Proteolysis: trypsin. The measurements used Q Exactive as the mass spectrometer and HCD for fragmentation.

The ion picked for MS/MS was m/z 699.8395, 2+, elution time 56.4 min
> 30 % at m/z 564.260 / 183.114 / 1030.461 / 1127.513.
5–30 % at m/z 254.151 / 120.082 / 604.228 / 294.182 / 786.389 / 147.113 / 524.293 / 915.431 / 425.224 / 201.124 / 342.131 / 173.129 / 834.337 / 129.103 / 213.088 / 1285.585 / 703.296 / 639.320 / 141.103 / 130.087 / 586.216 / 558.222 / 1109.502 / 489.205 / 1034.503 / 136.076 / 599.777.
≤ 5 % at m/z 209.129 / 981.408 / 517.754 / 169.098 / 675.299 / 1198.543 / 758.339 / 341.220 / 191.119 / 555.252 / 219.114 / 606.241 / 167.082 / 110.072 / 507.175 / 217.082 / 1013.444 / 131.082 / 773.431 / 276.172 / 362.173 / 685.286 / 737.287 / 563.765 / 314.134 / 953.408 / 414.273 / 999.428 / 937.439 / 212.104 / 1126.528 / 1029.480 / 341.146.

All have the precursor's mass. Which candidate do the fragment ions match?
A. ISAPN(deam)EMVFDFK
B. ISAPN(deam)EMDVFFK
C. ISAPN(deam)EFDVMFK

Option C, ISAPN(deam)EFDVMFK. Ion matches (b and y): 11 for A, 11 for B and 14 for C.

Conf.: near certain
Fragment assignments: 147.113 -> y1 | 294.182 -> y2 | 425.224 -> y3 | 524.293 -> y4 | 639.320 -> y5 | 786.389 -> y6 | 915.431 -> y7 | 1030.461 -> y8 | 1127.513 -> y9 | 564.260 -> y9++ | 1198.543 -> y10 | 599.777 -> y10++ | 1285.585 -> y11 | 201.124 -> b2 | 129.103 -> y1-H2O | 130.087 -> y1-NH3 | 276.172 -> y2-H2O | 1109.502 -> y9-H2O | 555.252 -> y9-H2O++ | 183.114 -> b2-H2O | 254.151 -> b3-H2O | 173.129 -> a2 | 141.103 -> internal-AP-CO | 169.098 -> internal-AP | 213.088 -> internal-PN(deam) | 342.131 -> internal-PN(deam)E | 362.173 -> internal-FDV | 507.175 -> internal-N(deam)EFD | 604.228 -> internal-PN(deam)EFD | 703.296 -> internal-PN(deam)EFDV | 120.082 -> F immonium